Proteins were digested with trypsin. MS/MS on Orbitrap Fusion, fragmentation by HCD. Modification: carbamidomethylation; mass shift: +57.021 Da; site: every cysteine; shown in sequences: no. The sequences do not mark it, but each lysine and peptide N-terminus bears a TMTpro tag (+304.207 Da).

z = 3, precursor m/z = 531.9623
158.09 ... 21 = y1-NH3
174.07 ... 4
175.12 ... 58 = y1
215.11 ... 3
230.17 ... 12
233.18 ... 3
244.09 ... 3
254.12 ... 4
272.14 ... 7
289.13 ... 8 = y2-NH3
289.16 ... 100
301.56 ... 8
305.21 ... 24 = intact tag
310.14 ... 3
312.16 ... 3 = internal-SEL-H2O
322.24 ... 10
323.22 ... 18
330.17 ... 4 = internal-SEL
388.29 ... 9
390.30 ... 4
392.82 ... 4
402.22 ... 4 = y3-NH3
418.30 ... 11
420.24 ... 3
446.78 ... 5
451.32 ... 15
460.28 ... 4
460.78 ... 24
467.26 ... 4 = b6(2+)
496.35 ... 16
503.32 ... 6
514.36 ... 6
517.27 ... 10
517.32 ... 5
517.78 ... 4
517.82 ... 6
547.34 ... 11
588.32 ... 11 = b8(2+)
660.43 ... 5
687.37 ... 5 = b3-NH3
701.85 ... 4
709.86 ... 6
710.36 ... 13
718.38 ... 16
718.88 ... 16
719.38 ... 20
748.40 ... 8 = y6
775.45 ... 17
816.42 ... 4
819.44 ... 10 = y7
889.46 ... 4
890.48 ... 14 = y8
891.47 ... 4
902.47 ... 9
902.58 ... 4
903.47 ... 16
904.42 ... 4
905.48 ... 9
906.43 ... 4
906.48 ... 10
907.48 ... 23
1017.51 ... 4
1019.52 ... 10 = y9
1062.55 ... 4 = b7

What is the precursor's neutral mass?
Applying (m/z − 1.00728) × 3 yields 1592.865 Da.

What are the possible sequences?
NREAASELLMR
Match probability: 99%
Alternatives: n/a

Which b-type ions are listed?
b6, b7 and b8.

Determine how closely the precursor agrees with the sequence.
The expected m/z is 531.9616, making the error +1.4 ppm.